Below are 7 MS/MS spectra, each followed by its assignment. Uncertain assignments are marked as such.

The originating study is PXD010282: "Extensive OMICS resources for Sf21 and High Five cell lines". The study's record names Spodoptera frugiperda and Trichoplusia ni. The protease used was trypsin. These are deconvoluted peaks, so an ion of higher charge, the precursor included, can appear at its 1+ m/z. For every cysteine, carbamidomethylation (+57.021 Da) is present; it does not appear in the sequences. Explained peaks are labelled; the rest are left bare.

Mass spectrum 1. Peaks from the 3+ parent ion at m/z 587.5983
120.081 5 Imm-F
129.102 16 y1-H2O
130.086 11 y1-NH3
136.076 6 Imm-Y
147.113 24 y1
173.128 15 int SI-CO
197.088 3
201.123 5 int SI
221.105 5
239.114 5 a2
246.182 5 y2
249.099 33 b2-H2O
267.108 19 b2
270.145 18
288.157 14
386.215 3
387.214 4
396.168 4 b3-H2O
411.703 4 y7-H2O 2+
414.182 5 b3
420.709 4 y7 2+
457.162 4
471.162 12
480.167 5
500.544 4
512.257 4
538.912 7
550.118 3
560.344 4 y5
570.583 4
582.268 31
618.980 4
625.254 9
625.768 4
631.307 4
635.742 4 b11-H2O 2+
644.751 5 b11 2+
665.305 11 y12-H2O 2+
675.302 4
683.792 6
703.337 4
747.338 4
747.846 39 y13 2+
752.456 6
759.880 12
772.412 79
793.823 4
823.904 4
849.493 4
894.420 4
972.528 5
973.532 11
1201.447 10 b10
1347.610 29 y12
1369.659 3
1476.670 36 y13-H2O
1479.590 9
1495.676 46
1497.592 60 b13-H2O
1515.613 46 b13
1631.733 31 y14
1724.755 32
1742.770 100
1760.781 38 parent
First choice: EHFSAYGEIESINVK with a calcium ion in place of two protons (+37.947 Da) (unlocalised)
P(correct): 90%

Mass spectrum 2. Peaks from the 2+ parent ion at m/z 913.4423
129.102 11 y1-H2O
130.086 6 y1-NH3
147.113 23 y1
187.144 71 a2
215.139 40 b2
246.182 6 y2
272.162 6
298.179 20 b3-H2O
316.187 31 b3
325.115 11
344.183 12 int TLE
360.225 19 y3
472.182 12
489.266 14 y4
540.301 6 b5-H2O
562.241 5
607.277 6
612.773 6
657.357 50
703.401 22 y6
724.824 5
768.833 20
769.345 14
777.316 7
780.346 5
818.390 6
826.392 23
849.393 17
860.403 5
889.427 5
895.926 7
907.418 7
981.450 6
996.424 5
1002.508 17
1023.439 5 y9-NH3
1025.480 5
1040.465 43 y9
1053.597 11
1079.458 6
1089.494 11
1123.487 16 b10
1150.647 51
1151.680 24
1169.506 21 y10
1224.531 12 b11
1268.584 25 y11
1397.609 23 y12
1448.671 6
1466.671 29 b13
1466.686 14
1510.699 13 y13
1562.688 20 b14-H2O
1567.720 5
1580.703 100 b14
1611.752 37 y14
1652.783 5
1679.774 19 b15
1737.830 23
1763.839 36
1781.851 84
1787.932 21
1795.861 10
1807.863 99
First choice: TITLEVEPSDTIENVK with a calcium ion in place of two protons (+37.947 Da); the site is not settled
P(correct): 90%

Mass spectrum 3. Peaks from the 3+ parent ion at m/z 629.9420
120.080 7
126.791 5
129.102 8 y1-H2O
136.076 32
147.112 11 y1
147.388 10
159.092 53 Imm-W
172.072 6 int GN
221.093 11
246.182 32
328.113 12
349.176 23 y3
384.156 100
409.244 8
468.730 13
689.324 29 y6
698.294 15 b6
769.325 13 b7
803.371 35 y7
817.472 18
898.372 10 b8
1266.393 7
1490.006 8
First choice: NPWGNEAEWNGPWSDK with an M+1 precursor
P(correct): 90%
Order taken from the database: N1-E6, G11-W13, S14-D15

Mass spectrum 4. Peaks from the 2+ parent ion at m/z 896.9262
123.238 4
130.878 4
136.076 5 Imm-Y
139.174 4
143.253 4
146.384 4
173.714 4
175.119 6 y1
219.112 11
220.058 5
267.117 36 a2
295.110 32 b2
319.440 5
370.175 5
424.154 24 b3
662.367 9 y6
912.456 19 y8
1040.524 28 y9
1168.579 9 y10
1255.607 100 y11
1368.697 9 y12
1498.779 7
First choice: YMEISQQSYAMITAR with an M+1 precursor
P(correct): 99%
Order taken from the database: Y1-M2, S8-Y9, A10-A14

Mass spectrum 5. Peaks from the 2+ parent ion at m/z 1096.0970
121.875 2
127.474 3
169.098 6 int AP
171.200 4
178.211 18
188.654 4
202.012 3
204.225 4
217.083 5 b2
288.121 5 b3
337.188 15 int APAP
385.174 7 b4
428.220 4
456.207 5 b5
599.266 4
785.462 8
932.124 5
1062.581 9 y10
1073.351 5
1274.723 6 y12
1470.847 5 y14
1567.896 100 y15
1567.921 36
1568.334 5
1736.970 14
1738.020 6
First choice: SEAPAPAPPVLVTATTLEEGLK
P(correct): 90%
Order taken from the database: S1-E2, P6-A7, P9-V10, L11-V12, T13-K22

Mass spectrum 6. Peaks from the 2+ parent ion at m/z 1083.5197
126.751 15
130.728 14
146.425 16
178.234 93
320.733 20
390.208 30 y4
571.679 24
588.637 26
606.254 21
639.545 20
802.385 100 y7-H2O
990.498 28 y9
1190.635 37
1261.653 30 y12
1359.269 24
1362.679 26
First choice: VASEDSGSATATVGLW[+15.9949]IDAGSR
P(correct): 35%

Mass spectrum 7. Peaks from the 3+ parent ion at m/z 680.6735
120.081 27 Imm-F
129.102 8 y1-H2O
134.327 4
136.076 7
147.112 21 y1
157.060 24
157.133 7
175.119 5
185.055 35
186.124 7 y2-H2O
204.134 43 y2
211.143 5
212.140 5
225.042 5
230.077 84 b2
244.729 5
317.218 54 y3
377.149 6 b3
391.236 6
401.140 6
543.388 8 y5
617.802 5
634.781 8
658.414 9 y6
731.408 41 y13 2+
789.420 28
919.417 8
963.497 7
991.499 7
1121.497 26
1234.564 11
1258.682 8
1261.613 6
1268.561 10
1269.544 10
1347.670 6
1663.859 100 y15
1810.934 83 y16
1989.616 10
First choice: N[+0.9840]NFSDGFRQDSIDLILGK
P(correct): 45%
Could also be: NN[+0.9840]FSDGFRQDSIDLILGK [45%]
These differ only in where the modification sits.